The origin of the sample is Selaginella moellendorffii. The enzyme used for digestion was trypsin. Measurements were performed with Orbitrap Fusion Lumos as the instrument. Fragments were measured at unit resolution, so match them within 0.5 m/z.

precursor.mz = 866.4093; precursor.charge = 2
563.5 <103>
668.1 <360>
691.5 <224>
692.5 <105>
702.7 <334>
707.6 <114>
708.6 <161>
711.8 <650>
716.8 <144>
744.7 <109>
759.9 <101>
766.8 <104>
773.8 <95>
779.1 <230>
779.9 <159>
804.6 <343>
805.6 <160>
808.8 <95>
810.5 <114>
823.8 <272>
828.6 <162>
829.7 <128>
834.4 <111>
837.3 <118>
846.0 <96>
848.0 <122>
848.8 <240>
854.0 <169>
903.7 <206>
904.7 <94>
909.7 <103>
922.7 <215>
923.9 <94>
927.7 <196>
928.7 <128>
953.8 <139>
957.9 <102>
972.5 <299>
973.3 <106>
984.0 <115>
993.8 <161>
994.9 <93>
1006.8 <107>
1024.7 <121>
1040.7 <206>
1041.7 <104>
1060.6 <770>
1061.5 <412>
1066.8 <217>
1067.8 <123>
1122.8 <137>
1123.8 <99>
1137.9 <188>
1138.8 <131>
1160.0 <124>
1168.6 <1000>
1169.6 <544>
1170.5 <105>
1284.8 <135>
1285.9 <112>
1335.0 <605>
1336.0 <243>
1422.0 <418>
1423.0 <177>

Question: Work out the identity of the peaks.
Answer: 668.1: y12 2+ | 708.6: y6 | 711.8: y13 2+ | 810.5: b7 | 823.8: y7 | 909.7: b8 | 922.7: y8 | 923.9: y8 M+1 | 993.8: y9 | 994.9: y9 M+1 | 1024.7: b9 | 1122.8: y10 | 1123.8: y10 M+1 | 1335.0: y12 | 1336.0: y12 M+1 | 1422.0: y13 | 1423.0: y13 M+1

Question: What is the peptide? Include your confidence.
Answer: YFSPDEAVDYGLIDK
Assignment confidence: 99%

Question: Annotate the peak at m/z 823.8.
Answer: What appears at m/z 823.8 is y7, namely the last 7 residues (DYGLIDK), charge 1+.

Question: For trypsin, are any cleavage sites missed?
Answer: No.

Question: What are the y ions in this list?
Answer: y6, y7, y8, y9, y10, y12 and y13.

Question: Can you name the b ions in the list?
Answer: b7, b8 and b9.